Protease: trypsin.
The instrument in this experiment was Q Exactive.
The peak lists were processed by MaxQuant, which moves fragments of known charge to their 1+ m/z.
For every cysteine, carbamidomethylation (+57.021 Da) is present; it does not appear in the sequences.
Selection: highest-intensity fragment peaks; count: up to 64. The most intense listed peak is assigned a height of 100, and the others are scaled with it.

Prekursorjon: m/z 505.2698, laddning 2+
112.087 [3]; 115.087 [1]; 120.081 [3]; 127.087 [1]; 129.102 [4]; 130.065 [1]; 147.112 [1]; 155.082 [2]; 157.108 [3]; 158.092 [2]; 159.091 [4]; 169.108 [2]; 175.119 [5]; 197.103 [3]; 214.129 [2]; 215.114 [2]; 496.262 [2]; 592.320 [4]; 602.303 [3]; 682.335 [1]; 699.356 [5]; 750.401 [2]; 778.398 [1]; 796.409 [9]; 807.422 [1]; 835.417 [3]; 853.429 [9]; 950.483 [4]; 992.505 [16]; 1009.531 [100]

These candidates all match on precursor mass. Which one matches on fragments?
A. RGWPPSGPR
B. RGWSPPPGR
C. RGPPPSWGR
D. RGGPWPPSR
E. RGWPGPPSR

C, namely RGPPPSWGR.

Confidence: secure
Fragment ions: 112.087 Imm-R-NH3; 157.108 y1-H2O; 158.092 y1-NH3; 159.091 Imm-W; 175.119 y1; 197.103 b2-NH3; 214.129 b2; 215.114 y2-NH3; 496.262 prec-H2O^2; 592.320 b6; 602.303 y5; 682.335 y6-NH3; 699.356 y6; 750.401 a7; 778.398 b7; 796.409 y7; 807.422 a8; 835.417 b8; 853.429 y8; 1009.531 prec